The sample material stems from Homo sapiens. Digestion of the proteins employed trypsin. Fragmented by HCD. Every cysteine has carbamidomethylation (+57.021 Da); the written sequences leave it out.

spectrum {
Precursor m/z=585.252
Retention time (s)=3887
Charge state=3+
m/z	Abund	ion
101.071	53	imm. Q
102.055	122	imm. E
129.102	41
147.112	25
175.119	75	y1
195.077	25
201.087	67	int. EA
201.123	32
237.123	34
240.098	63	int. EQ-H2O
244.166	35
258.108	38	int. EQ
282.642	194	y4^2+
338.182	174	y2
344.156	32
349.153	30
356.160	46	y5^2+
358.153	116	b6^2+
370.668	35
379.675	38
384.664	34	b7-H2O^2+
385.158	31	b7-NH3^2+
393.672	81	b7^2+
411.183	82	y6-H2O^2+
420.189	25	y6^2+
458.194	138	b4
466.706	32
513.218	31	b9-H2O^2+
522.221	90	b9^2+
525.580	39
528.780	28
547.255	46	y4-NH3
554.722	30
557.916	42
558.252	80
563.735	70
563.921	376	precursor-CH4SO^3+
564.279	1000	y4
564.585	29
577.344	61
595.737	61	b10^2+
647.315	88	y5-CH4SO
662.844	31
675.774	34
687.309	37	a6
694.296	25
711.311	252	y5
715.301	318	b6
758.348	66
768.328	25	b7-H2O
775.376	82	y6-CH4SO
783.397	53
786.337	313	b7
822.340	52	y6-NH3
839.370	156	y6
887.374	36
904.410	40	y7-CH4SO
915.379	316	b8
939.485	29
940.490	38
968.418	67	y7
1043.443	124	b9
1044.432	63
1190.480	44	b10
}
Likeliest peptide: DGREQEAEQM(ox)PEYR - 99%
Chemical formula: C70H108N22O29S
Matched intensity: 81%
Bonds covered: 8 of 13
From protein: Butyrophilin subfamily 1 member A1 (BTN1A1, Q13410)
Location: 79-92
Taxon: Homo sapiens
Precursor neutral mass: 1752.734 Da
Residues the ladder does not order: D1-E4, Q5-E6, P11-E12